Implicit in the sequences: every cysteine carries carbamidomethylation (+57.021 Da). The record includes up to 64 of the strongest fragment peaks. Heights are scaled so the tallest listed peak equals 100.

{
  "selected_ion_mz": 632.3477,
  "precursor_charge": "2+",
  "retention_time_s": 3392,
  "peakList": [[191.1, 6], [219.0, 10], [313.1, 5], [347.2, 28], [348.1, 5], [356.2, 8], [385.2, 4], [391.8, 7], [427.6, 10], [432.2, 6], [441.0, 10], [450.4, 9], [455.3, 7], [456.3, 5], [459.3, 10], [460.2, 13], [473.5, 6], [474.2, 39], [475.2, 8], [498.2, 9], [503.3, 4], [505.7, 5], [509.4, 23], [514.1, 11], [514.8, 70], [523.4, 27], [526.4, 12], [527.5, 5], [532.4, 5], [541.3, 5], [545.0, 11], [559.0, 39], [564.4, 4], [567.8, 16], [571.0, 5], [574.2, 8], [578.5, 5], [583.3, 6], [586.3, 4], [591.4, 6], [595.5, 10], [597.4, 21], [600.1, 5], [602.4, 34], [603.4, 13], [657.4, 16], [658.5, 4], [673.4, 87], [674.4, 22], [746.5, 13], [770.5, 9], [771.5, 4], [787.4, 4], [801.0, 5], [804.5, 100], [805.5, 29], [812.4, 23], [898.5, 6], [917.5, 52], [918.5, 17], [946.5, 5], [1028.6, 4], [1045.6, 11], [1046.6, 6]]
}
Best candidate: FAQLMAKRVAE (confident)
PTMs: none
Chemical formula: C56H94N16O15S
Theoretical neutral mass: 1262.6805 Da
Precursor error: +0.3 ppm
Neutral mass: 1262.681 Da
Order taken from the database: F1-Q3, V9-E11
Interpreted peaks:
mz,ion
474.2,y4
602.4,y5
673.4,y6
804.5,y7
917.5,y8
459.3,y8²⁺
347.2,b3
460.2,b4
591.4,b5
946.5,b8
787.4,y7-NH3
450.4,y8-H2O²⁺
191.1,a2
432.2,a4
219.0,y2 or b2
523.4,y9²⁺ or b9²⁺
559.0,y10²⁺ or b10²⁺
1045.6,y9 or b9
475.2,y4 13C
603.4,y5 13C
674.4,y6 13C
805.5,y7 13C
918.5,y8 13C

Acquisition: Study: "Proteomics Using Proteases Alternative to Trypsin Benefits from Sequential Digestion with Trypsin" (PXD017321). The sample comes from Schizosaccharomyces pombe OY26. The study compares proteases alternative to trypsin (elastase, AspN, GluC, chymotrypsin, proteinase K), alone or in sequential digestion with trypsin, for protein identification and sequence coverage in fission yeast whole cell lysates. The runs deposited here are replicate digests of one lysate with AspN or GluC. Experimental condition: strain: oy26; material: whole cell lysate; extract: in-gel digest with GluC. Protease: Glu-C. The measurements used LTQ Orbitrap Elite as the mass spectrometer and CID for fragmentation. Fragment m/z values are accurate only to about 0.5.